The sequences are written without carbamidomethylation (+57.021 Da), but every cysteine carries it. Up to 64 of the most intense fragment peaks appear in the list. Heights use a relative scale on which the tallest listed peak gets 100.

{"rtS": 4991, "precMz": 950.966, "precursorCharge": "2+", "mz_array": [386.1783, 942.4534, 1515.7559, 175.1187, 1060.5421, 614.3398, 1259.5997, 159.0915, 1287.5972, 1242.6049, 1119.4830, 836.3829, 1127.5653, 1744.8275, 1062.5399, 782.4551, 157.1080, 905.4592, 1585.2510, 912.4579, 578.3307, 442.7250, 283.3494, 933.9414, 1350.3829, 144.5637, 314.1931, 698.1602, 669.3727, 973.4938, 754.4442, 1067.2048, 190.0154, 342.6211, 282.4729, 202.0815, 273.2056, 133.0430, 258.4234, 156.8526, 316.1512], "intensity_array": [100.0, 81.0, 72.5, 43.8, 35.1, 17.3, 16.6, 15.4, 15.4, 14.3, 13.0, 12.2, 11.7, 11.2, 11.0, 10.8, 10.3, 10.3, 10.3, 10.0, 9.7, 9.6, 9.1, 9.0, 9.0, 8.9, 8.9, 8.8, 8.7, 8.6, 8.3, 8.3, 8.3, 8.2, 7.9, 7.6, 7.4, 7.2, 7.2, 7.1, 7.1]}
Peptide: RNDGILLNACCPGWVR
Estimated confidence: probable
Not ruled out: n/a
Modified residues: only the fixed ones
Monoisotopic mass: 1899.9196 Da
Share of listed intensity explained: 62%
Backbone bonds with an ion: 7 of 15
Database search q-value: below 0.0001
Measured neutral mass: 1899.917 Da
Order taken from the database: N2-D3, G4-L6, N8-C10, P12-V15
Identified fragments: 133.0430 C(cam) immonium, 157.1080 y1-H2O, 159.0915 W immonium, 175.1187 y1, 386.1783 b3, 614.3398 y5, 669.3727 b6, 782.4551 b7, 942.4534 precursor-NH3^2+, 1119.4830 y9, 1127.5653 b10, 1259.5997 a11, 1287.5972 b11, 1515.7559 y13, 1744.8275 y15

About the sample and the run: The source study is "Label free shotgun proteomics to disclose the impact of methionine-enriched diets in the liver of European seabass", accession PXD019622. The sample comes from Dicentrarchus labrax. Recorded for this sample: material: liver; time: 85 days of feeding. Protease: trypsin. The instrument in this experiment was Q Exactive.